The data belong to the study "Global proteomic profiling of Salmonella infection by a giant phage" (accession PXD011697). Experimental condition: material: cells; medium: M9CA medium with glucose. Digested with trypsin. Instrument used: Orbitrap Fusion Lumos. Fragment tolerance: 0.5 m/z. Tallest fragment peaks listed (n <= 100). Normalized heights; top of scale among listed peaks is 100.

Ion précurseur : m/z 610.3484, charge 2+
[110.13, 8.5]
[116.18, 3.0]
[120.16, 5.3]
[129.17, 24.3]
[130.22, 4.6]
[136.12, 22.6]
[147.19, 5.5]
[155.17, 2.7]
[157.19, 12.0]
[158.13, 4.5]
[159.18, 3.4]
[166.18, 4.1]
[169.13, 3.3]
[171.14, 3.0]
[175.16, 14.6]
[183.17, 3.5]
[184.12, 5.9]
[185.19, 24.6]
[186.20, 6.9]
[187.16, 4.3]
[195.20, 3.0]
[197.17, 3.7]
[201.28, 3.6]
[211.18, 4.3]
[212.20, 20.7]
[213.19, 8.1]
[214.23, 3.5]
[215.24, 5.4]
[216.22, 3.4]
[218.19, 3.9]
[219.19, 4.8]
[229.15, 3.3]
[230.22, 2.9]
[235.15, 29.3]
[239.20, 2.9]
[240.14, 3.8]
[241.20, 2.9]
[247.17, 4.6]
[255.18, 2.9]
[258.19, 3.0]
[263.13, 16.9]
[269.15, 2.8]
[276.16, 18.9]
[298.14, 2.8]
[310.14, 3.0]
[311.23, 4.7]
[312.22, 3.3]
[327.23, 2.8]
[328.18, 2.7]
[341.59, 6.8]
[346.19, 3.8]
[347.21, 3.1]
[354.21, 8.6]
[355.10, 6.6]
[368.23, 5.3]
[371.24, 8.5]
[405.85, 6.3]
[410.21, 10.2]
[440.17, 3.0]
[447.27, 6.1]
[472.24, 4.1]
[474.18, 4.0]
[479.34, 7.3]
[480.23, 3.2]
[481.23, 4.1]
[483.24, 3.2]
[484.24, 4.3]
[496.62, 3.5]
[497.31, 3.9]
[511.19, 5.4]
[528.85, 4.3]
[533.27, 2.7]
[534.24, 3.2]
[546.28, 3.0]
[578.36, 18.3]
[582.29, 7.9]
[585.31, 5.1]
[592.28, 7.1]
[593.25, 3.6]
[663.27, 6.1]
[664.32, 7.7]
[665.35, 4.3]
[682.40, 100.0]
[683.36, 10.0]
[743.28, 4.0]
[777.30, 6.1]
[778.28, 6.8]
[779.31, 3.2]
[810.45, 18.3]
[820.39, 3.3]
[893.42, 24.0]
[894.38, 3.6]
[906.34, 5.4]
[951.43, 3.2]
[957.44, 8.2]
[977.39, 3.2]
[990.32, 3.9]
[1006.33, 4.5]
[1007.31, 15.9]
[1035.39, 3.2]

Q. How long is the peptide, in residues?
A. It contains 10 residues.

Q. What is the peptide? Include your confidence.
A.
#1 YVM[+15.9949]KPTLPVR, probability 0.99

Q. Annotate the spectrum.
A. 175.16 y1; 371.24 y3; 484.24 y4; 585.31 y5; 682.40 y6; 810.45 y7; 957.44 y8; 263.13 b2; 410.21 b3; 157.19 y1-H2O; 354.21 y3-NH3; 235.15 a2; 683.36 y6 isotope

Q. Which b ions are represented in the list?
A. b2 and b3.